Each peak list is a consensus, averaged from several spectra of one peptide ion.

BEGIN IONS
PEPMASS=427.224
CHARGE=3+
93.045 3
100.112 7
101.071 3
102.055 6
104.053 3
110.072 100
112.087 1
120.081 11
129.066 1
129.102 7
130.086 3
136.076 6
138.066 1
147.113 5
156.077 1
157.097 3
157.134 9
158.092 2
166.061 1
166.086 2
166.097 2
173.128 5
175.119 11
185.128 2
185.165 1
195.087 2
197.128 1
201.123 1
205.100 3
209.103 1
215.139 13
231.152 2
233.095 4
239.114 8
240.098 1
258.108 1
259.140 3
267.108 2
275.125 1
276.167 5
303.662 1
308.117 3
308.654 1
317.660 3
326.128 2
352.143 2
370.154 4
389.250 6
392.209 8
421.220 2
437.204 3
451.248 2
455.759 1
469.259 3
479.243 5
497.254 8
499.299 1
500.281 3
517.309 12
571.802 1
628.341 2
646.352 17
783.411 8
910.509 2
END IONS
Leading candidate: HTMI(me)HEQITR
Match probability: 99%
Modified residues: methylation on I4 | Cleavages seen: 9 of 9 | From protein: Citrate synthase (gltA, P0ABH7) | Taxon: Escherichia coli | Order not shown by the fragments: none
Explained peaks:
ion	m/z
y1	175.119
y2	276.167
y3	389.250
y4	517.309
y5	646.352
y6	783.411
y6++	392.209
y7	910.509
y7++	455.759
y9++	571.802
b2	239.114
b3	370.154
b4	497.254
b5++	317.660
y1-NH3	158.092
y2-NH3	259.140
y4-H2O	499.299
y4-NH3	500.281
y5-H2O	628.341
b3-H2O	352.143
b4-H2O	479.243
b5-H2O++	308.654
b7-H2O++	437.204
a4	469.259
precursor-H2O+++	421.220
int. IT-H2O	197.128
int. TM-CO	205.100
int. IT	215.139
int. TM	233.095
int. EQ-H2O	240.098
int. EQ	258.108
int. HE	267.108
imm(Q)	101.071
imm(E)	102.055
imm(M)	104.053
imm(H)	110.072
imm(R-NH3)	112.087

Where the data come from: The sample originates from Escherichia coli. Which fragmentation method? HCD.